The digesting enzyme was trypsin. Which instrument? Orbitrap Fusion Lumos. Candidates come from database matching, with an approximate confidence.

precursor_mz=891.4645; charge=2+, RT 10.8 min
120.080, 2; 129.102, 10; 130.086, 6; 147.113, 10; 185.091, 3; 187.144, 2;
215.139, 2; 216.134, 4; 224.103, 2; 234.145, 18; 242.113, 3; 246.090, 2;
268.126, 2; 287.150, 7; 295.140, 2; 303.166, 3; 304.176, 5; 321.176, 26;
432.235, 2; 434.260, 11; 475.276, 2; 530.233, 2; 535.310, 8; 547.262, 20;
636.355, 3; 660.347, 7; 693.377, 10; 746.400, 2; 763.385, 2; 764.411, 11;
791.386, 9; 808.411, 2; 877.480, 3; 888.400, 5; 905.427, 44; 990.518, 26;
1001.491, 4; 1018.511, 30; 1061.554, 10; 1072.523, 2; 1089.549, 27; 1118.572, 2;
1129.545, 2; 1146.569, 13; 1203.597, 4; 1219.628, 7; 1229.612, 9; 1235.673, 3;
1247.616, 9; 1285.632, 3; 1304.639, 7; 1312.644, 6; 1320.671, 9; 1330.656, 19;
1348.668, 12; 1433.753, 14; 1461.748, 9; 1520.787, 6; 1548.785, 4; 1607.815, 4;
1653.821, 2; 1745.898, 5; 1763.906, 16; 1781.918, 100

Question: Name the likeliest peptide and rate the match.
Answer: {"FRQDLMNIAGTTLSSK": "99%"}

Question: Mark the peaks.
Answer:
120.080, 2 imm F; 129.102, 10 y1-18; 130.086, 6 y1-17; 147.113, 10 y1; 185.091, 3 unknown; 187.144, 2 TL-28 internal;
215.139, 2 TL internal; 216.134, 4 y2-18; 224.103, 2 unknown; 234.145, 18 y2; 242.113, 3 unknown; 246.090, 2 MN internal;
268.126, 2 unknown; 287.150, 7 b2-17; 295.140, 2 unknown; 303.166, 3 y3-18; 304.176, 5 b2; 321.176, 26 y3;
432.235, 2 b3; 434.260, 11 y4; 475.276, 2 unknown; 530.233, 2 b4-17; 535.310, 8 y5; 547.262, 20 b4;
636.355, 3 y6; 660.347, 7 b5; 693.377, 10 y7; 746.400, 2 y8-18; 763.385, 2 a6; 764.411, 11 y8;
791.386, 9 b6; 808.411, 2 unknown; 877.480, 3 unknown; 888.400, 5 b7-17; 905.427, 44 b7; 990.518, 26 a8;
1001.491, 4 b8-17; 1018.511, 30 b8; 1061.554, 10 a9; 1072.523, 2 b9-17; 1089.549, 27 b9; 1118.572, 2 a10;
1129.545, 2 b10-17; 1146.569, 13 b10; 1203.597, 4 unknown; 1219.628, 7 a11; 1229.612, 9 b11-18; 1235.673, 3 y12;
1247.616, 9 b11; 1285.632, 3 unknown; 1304.639, 7 unknown; 1312.644, 6 unknown; 1320.671, 9 a12; 1330.656, 19 b12-18;
1348.668, 12 b12; 1433.753, 14 a13; 1461.748, 9 b13; 1520.787, 6 a14; 1548.785, 4 b14; 1607.815, 4 unknown;
1653.821, 2 unknown; 1745.898, 5 unknown; 1763.906, 16 unknown; 1781.918, 100 parent

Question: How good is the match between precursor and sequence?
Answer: The theoretical m/z is 891.4644, which gives an error of +0.2 ppm.

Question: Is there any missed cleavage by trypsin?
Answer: 1 altogether: after R2.

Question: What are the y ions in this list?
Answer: y1, y2, y3, y4, y5, y6, y7, y8 and y12.